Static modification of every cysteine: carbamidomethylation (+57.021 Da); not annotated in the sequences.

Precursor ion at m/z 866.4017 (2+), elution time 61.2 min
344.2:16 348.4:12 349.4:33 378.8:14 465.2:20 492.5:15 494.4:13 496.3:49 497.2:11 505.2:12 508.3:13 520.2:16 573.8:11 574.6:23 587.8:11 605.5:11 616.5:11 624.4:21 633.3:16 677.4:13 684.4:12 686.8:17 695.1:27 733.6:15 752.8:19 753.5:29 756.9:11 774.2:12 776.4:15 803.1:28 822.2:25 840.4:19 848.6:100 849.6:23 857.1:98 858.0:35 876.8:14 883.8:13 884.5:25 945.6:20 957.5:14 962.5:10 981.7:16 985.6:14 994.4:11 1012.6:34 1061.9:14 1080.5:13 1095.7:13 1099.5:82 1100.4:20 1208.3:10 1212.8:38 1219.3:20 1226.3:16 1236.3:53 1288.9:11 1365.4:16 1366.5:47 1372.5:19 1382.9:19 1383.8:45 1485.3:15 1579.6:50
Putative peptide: MNNCLSQMEQFPVK(+6)
Probability: 99%
Competing matches: none found
Chemical formula: C66[13C]6H116N20O23S3
Monoisotopic mass: 1730.7886 Da
Mass error: +0.2 ppm
Matched intensity: 56%
Backbone bonds with an ion: 10 of 13
Species: Mus musculus
Order not fixed by the main ion series: M1-N3, P12-V13
Ion assignments:
344.2 16 ?
348.4 12 ?
349.4 33 y3
378.8 14 ?
465.2 20 ?
492.5 15 ?
494.4 13 ?
496.3 49 y4
497.2 11 y4 isotope
505.2 12 ?
508.3 13 ?
520.2 16 b4
573.8 11 ?
574.6 23 ?
587.8 11 ?
605.5 11 ?
616.5 11 ?
624.4 21 y5
633.3 16 b5
677.4 13 ?
684.4 12 ?
686.8 17 y11++
695.1 27 ?
733.6 15 ?
752.8 19 ?
753.5 29 y6
756.9 11 ?
774.2 12 ?
776.4 15 ?
803.1 28 ?
822.2 25 ?
840.4 19 ?
848.6 100 b7
849.6 23 b7 isotope
857.1 98 precursor-H2O++
858.0 35 ?
876.8 14 ?
883.8 13 ?
884.5 25 y7
945.6 20 ?
957.5 14 ?
962.5 10 b8-NH3
981.7 16 ?
985.6 14 ?
994.4 11 ?
1012.6 34 y8
1061.9 14 ?
1080.5 13 ?
1095.7 13 ?
1099.5 82 y9
1100.4 20 y9 isotope
1208.3 10 ?
1212.8 38 y10
1219.3 20 ?
1226.3 16 ?
1236.3 53 b10
1288.9 11 ?
1365.4 16 ?
1366.5 47 b11-NH3
1372.5 19 y11
1382.9 19 ?
1383.8 45 b11
1485.3 15 ?
1579.6 50 b13

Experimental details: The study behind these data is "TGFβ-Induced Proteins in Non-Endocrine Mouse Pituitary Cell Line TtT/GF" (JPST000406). Taxon: Mus musculus. Sample details: strain: TtT/GF; material: cultured cells; silac mix: vehicle (light) and TGFβ (heavy); fraction: fraction 10. Proteins were proteolysed with trypsin. Note that the instrument was LTQ Orbitrap. The fragment scans are low resolution (about ±0.5 m/z).